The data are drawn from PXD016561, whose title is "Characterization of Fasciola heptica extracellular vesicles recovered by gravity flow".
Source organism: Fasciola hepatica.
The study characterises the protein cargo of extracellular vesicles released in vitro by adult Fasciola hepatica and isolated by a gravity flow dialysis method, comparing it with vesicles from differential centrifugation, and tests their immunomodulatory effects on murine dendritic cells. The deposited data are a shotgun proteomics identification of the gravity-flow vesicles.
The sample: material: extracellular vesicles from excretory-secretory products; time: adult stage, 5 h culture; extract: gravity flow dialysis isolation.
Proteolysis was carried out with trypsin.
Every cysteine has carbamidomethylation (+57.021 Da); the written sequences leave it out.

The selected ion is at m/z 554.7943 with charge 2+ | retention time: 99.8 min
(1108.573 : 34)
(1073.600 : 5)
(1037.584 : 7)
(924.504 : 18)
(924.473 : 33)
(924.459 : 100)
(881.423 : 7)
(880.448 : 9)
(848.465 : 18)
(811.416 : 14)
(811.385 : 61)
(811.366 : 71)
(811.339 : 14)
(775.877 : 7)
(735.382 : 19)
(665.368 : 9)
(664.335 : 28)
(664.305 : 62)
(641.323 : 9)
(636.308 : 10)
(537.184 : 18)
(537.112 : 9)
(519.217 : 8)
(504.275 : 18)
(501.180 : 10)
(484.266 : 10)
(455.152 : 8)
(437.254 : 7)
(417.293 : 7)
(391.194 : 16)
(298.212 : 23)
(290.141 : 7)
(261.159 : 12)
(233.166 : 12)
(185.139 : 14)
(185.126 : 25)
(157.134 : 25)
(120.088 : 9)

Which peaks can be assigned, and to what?
924.459 is y7, 664.305 is y5, 811.385 is y6, 1108.573 is precursor, 157.134 is a2, 185.126 is b2, 298.212 is b3, 504.275 is y4, 391.194 is y3, 233.166 is int(LF-CO), 261.159 is int(LF), 290.141 is y2

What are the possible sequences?
1) AILFCLTDR	confident

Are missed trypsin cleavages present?
None.